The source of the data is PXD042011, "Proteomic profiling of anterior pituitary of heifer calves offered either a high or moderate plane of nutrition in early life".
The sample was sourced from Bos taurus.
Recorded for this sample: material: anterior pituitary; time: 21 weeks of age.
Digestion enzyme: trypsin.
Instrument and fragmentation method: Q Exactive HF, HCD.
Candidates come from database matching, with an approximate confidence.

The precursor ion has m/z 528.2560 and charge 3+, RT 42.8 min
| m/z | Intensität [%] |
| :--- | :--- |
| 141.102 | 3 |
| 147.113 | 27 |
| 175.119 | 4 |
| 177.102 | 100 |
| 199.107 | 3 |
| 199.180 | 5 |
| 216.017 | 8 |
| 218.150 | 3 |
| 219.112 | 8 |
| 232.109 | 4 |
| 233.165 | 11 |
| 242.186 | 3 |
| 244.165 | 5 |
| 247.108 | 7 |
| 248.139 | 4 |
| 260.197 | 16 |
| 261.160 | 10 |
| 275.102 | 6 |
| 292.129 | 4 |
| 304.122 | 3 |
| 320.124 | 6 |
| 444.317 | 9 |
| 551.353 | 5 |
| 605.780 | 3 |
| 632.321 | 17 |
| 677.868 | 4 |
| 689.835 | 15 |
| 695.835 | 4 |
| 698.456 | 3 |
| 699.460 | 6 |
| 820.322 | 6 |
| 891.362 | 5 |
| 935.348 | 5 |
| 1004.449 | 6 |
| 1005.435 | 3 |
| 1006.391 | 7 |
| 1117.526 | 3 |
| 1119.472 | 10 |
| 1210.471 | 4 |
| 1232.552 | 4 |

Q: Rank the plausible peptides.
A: {"(cam)-FDTNMRSDDALLK": 0.85}

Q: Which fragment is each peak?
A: y1 = 147.113, y2 = 260.197, y4 = 444.317, y11^2 = 632.321, y12^2 = 689.835, b2 = 320.124, b10 = 1210.471, y2-18 = 242.186, a1 = 177.102, a2 = 292.129

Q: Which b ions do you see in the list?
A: b2 and b10.

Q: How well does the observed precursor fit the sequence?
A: theoretical_mz=528.2558; error=+0.3 ppm.